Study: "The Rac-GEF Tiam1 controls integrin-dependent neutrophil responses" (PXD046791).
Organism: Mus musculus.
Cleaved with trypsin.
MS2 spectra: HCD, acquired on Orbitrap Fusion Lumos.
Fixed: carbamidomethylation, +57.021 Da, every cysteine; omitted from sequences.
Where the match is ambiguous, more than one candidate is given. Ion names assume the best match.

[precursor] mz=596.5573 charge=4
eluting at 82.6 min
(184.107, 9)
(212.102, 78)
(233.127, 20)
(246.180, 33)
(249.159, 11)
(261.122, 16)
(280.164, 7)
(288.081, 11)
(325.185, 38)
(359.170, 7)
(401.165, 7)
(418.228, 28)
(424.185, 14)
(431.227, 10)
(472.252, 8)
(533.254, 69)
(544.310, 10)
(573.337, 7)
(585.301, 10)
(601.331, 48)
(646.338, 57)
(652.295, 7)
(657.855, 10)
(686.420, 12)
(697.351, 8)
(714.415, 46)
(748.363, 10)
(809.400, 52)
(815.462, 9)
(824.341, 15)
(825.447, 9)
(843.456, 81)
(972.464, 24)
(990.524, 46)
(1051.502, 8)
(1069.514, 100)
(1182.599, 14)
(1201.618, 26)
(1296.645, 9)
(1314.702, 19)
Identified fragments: 246.180 [y2], 418.228 [y4], 533.254 [y5], 646.338 [y6], 809.400 [y7], 972.464 [y8], 1069.514 [y9], 1182.599 [y10], 1296.645 [y11], 697.351 [y12^2+], 431.227 [b3], 544.310 [b4], 601.331 [b5], 714.415 [b6], 843.456 [b7], 990.524 [b8], 1201.618 [b10], 1314.702 [b11], 657.855 [b11^2+], 1051.502 [y9-H2O], 825.447 [b7-H2O], 573.337 [a5], 686.420 [a6], 815.462 [a7], 184.107 [internal PN-CO], 212.102 [internal PN], 233.127 [internal PY-CO], 261.122 [internal PY], 288.081 [internal DGD], 325.185 [internal PNL], 359.170 [internal FPN], 401.165 [internal IDGD], 424.185 [internal PYY], 472.252 [internal FPNL], 585.301 [internal PNLPY], 652.295 [internal PYYID], 748.363 [internal PNLPYY]
Peptide: [+26.0157]-KFELGLEFPNLPYYIDGDVK [moderate]